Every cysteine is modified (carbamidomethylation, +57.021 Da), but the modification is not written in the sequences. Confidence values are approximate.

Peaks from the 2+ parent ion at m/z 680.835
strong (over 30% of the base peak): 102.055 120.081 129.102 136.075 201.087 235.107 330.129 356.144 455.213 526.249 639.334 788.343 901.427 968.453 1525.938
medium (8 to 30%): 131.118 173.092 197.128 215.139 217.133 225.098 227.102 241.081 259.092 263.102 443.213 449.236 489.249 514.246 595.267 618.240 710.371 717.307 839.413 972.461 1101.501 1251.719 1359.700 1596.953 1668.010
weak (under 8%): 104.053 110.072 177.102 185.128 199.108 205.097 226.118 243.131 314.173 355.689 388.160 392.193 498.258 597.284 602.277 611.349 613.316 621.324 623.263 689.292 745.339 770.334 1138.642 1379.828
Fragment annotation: 102.06 (imm. E) | 120.08 (imm. F) | 131.12 (y1) | 235.11 (a2) | 263.10 (b2) | 314.17 (int. IAE) | 330.13 (int. AEE) | 356.14 (int. PEE) | 443.21 (int. IAEE) | 455.21 (int. PEEV) | 526.25 (int. PEEVA) | 618.24 (b5) | 639.33 (int. PEEVAI) | 717.31 (b6) | 770.33 (b7-H2O) | 788.34 (b7) | 901.43 (b8) | 972.46 (b9) | 1101.50 (b10)
Peptide call: DFPEEVAIAEEL-[Amidated]
How sure: 99%
Modified residues: amidation on the C-terminus
Elemental formula: C61H93N13O22
Matched intensity: 53%
From protein: Pro-glucagon (Gcg, P55095)
Position in protein: 131-142
Taxon: Mus musculus
Precursor neutral mass: 1359.655 Da
Residues the ladder does not order: D1-F2, P3-E5

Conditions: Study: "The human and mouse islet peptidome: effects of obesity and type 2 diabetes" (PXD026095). The study covers Homo sapiens and Mus musculus. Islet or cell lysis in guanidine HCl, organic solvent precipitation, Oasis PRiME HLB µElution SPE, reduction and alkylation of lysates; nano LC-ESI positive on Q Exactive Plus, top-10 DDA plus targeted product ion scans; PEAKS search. There was no protease digestion in this experiment.